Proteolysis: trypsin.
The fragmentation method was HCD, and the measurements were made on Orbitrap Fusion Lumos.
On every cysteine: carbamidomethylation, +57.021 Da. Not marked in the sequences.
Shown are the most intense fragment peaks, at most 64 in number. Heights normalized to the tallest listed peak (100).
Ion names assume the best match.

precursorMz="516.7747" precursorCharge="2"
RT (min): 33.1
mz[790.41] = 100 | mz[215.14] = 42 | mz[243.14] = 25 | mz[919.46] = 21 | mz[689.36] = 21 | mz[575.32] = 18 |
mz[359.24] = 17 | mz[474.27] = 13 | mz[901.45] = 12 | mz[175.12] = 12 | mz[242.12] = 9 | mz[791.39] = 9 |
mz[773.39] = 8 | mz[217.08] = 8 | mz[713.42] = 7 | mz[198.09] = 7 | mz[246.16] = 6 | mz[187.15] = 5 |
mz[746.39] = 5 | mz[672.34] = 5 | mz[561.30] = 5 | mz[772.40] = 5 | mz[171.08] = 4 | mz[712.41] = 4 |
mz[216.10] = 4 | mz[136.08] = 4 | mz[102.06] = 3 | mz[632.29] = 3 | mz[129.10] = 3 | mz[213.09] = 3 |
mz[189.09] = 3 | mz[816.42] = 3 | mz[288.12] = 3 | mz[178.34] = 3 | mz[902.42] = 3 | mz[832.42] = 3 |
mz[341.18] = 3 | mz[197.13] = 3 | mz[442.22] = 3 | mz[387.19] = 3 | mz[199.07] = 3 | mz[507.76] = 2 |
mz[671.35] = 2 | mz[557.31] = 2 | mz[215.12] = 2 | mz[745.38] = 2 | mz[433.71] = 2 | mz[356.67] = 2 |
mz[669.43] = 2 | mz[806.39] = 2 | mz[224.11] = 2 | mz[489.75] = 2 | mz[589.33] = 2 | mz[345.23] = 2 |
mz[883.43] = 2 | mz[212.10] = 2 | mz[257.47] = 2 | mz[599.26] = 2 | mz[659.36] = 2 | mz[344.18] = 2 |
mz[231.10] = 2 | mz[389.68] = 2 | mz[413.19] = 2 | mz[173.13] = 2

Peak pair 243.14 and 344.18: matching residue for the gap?
The gap comes to 101.04. The residue that fits is threonine (T), residue mass 101.05.

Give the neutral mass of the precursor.
First m/z − 1.00728, then × 2: 1031.535 Da.

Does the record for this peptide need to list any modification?
Modifications to report: none.

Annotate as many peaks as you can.
y7 (790.41), a2 (215.14), b2 (243.14), y8 (919.46), y6 (689.36), y5 (575.32), y3 (359.24), y4 (474.27), y8-18 (901.45), y1 (175.12), y7-17 (773.39), int TD (217.08), int TN-18 (198.09), y2 (246.16), y6-17 (672.34), y7-18 (772.40), int TN (216.10), immonium E (102.06), int ET-18 (213.09), int TD-28 (189.09), y8-17 (902.42), int TD-18 (199.07), y5-18 (557.31), b3 (344.18), int ET (231.10)

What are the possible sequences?
- LETNTDLAR 99%

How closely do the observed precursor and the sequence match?
The calculated m/z comes out at 516.7696, for an error of +9.8 ppm.